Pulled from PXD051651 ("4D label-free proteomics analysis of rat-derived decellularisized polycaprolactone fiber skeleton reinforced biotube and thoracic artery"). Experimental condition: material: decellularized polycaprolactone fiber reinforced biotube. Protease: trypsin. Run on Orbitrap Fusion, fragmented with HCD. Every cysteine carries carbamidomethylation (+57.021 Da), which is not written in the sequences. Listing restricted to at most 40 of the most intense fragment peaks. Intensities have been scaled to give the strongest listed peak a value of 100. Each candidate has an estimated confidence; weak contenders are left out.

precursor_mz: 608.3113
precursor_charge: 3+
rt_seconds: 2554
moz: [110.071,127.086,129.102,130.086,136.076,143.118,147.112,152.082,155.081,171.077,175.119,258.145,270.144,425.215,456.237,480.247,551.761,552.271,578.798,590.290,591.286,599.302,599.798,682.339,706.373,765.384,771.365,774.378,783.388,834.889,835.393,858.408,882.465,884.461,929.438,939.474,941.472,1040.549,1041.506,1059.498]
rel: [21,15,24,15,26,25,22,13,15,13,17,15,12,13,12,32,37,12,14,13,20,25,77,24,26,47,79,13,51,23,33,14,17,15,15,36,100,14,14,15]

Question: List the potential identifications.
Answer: KPETPETVGIYQGFEK
Chance of being right: 99%
Alternatives: nothing close

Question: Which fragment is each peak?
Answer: 147.11 (y1), 480.25 (y4), 771.37 (y6), 884.46 (y7), 941.47 (y8), 1040.55 (y9), 456.24 (b4), 682.34 (b6), 783.39 (b7), 882.47 (b8), 939.47 (b9), 774.38 (b14++), 129.10 (y1-H2O), 130.09 (y1-NH3), 258.15 (y2-H2O), 590.29 (y5-H2O), 591.29 (y5-NH3), 765.38 (b7-H2O), 599.30 (b11-H2O++), 599.80 (b11-NH3++), 136.08 (immonium Y)